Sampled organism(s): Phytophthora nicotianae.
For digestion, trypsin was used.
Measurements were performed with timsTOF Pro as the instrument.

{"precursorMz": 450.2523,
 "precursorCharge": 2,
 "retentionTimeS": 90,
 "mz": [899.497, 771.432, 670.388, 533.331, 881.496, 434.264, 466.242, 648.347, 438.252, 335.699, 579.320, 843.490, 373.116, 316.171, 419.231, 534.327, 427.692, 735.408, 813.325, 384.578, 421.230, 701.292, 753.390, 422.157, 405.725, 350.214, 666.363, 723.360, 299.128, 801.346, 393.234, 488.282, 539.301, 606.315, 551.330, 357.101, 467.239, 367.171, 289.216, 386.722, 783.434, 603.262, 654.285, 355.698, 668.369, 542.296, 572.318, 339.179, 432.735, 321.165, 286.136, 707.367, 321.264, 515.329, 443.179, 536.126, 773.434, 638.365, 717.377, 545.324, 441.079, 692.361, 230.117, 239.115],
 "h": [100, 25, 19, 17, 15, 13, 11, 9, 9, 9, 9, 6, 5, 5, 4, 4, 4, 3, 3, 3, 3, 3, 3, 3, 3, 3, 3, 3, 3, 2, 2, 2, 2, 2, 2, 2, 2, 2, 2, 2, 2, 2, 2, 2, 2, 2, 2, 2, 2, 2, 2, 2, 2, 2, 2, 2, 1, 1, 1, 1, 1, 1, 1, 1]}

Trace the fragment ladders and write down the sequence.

The precursor at m/z 450.2523, charge 2+, has a neutral mass of 898.490 Da.

The y series goes from the C-terminus, and its starting value is water plus a proton (19.018):
y 434.264: +415.246 = an unassigned stretch
y 533.331: +99.067 = V
y 670.388: +137.057 = H
y 771.432: +101.044 = T
The last y ion falls 128.07 short of MH+, which corresponds to a gap that may be Q, or A + G (this step gives no order)

b ladder, starting at 1.007 for a proton, read from the N-terminus:
b 230.117: +229.110 = a gap that may be Q + T (this step gives no order)
b 367.171: +137.054 = H
b 466.242: +99.071 = V
b 579.320: +113.078 = L/I
b 666.363: +87.043 = S
b 753.390: +87.027 = S
Last b ion to whole peptide (MH+, less water): 128.10 = K

From these steps alone: (128.07 Da)THVLSSK. L stands for leucine or isoleucine, which have the same mass.

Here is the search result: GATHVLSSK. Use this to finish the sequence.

GA accounts for the 128.07 gap (calc. 128.059).
Its calculated mass is 898.487 Da, and the precursor gives 898.490.

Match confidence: high
Annotation: 434.264: y4, 533.331: y5, 670.388: y6, 335.699: y6²⁺, 771.432: y7, 230.117: b3, 367.171: b4, 466.242: b5, 579.320: b6, 666.363: b7, 753.390: b8, 515.329: y5-H2O, 648.347: b7-H2O, 339.179: a4, 551.330: a6, 638.365: a7, 899.497: p